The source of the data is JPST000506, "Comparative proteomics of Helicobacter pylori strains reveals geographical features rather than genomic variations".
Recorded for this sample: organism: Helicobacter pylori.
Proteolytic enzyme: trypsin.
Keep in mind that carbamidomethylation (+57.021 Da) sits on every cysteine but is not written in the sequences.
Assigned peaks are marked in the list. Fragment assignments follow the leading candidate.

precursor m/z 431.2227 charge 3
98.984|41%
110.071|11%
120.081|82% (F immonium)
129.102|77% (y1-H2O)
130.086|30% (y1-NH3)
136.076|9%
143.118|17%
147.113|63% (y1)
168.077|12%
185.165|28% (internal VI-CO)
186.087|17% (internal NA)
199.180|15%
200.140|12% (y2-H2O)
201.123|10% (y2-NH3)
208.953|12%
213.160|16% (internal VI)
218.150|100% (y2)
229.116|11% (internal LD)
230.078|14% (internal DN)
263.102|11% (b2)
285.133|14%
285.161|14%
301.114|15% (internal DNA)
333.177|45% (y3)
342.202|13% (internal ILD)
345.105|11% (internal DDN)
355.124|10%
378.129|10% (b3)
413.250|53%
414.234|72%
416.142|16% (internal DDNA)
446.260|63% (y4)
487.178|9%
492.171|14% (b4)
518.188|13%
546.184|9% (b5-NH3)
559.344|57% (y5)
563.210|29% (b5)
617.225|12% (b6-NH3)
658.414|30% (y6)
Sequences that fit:
* FDDNAAVILDAK (99%)
Chemical formula: C57H90N14O20 | Calculated monoisotopic mass: 1290.6456 Da | Matched intensity: 72% | Bonds covered: 10 of 11 | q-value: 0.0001 | Protein match: Large ribosomal subunit protein uL14 (rplN, P56039) | Location: 79-90 | Taxon: Helicobacter pylori | Neutral mass: 1290.646 Da | Order taken from the database: F1-D2